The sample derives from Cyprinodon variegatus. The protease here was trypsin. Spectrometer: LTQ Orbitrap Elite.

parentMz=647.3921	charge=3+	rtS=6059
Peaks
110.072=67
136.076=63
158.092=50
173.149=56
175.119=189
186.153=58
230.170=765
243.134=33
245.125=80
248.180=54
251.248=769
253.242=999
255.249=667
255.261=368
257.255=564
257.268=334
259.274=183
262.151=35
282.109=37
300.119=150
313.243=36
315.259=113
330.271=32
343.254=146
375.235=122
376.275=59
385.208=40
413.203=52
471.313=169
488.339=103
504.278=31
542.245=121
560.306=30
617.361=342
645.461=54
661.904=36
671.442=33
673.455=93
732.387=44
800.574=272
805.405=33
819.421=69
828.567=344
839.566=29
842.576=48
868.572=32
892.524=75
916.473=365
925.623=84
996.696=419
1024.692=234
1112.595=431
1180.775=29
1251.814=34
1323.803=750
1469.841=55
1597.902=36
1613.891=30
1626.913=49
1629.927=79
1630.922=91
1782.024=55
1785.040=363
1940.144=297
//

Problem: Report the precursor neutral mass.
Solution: 1939.154 Da, from (m/z − 1.00728) × 3.

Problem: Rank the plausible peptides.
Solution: [TMT6plex]-LQK[TMT6plex]PVPSDIEISR
Confidence: very high

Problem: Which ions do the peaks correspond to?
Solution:
175.12  y1 +R
262.15  y2 +S
375.24  y3 +I
504.28  y4 +E
617.36  y5 +I
732.39  y6 +D
819.42  y7 +S
916.47  y8 +P
1112.60  y10 +PV
1469.84  y11 +K[TMT6plex]
1597.90  y12 +Q
343.25  b1 +[TMT6plex]-L
471.31  b2 +Q
828.57  b3 +K[TMT6plex]
925.62  b4 +P
1024.69  b5 +V
1323.80  b8 +PSD
158.09  y1-NH3
245.13  y2-NH3
315.26  a1
800.57  a3
996.70  a5
282.11  int PSD-H2O
300.12  int PSD
413.20  int PSDI
542.25  int PSDIE
230.17  whole tag

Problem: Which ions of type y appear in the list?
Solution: y1, y2, y3, y4, y5, y6, y7, y8, y10, y11 and y12.

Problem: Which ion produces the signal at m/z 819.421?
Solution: What appears at m/z 819.421 is y7, namely the last 7 residues (SDIEISR), charge 1+.

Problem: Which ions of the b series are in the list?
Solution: b1, b2, b3, b4, b5 and b8.

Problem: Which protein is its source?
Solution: C-1-tetrahydrofolate synthase, cytoplasmic (A0A3Q2CY29), residues 311 to 323 (shared; other genes: 1).